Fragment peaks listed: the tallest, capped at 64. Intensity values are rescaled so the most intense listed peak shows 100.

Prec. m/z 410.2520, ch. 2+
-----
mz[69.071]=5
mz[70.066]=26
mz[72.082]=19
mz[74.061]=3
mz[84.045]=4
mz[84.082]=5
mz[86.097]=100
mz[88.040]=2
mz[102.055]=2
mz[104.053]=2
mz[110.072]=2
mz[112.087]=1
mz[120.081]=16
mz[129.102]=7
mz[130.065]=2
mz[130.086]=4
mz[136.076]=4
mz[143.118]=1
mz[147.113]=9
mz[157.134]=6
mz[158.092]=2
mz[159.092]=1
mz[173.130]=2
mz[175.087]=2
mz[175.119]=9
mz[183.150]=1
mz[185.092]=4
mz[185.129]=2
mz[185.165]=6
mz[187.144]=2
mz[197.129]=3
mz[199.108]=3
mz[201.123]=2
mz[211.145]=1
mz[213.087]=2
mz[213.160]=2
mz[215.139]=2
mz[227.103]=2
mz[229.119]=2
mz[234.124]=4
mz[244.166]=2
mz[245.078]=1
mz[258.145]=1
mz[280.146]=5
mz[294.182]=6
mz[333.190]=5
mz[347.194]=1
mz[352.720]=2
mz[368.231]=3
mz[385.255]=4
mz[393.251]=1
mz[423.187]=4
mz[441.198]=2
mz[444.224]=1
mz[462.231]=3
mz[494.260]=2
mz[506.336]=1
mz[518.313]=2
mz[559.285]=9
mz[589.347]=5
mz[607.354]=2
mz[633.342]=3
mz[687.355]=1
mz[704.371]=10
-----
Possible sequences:
#1 VLIFAEK | 95%
Mods: none; Chemical formula: C40H66N8O10; Calculated mass: 818.4902 Da; Mass error: -0.9 ppm; Share of listed intensity explained: 51%
Fragment matches:
-----
mz[69.071]=5 "unknown"
mz[70.066]=26 "unknown"
mz[72.082]=19 "immonium V"
mz[74.061]=3 "unknown"
mz[84.045]=4 "immonium E-H2O"
mz[84.082]=5 "immonium K-NH3"
mz[86.097]=100 "immonium L/I"
mz[88.040]=2 "unknown"
mz[102.055]=2 "immonium E"
mz[104.053]=2 "unknown"
mz[110.072]=2 "unknown"
mz[112.087]=1 "unknown"
mz[120.081]=16 "immonium F"
mz[129.102]=7 "y1-H2O"
mz[130.065]=2 "unknown"
mz[130.086]=4 "y1-NH3"
mz[136.076]=4 "unknown"
mz[143.118]=1 "unknown"
mz[147.113]=9 "y1"
mz[157.134]=6 "unknown"
mz[158.092]=2 "unknown"
mz[159.092]=1 "unknown"
mz[173.130]=2 "unknown"
mz[175.087]=2 "unknown"
mz[175.119]=9 "unknown"
mz[183.150]=1 "unknown"
mz[185.092]=4 "unknown"
mz[185.129]=2 "unknown"
mz[185.165]=6 "a2"
mz[187.144]=2 "unknown"
mz[197.129]=3 "unknown"
mz[199.108]=3 "unknown"
mz[201.123]=2 "unknown"
mz[211.145]=1 "unknown"
mz[213.087]=2 "unknown"
mz[213.160]=2 "b2"
mz[215.139]=2 "unknown"
mz[227.103]=2 "unknown"
mz[229.119]=2 "unknown"
mz[234.124]=4 "unknown"
mz[244.166]=2 "unknown"
mz[245.078]=1 "unknown"
mz[258.145]=1 "y2-H2O"
mz[280.146]=5 "unknown"
mz[294.182]=6 "unknown"
mz[333.190]=5 "unknown"
mz[347.194]=1 "y3"
mz[352.720]=2 "unknown"
mz[368.231]=3 "unknown"
mz[385.255]=4 "unknown"
mz[393.251]=1 "unknown"
mz[423.187]=4 "unknown"
mz[441.198]=2 "unknown"
mz[444.224]=1 "unknown"
mz[462.231]=3 "unknown"
mz[494.260]=2 "y4"
mz[506.336]=1 "unknown"
mz[518.313]=2 "unknown"
mz[559.285]=9 "unknown"
mz[589.347]=5 "unknown"
mz[607.354]=2 "y5"
mz[633.342]=3 "unknown"
mz[687.355]=1 "unknown"
mz[704.371]=10 "unknown"
-----

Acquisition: Protease used: trypsin. Fragmentation: HCD.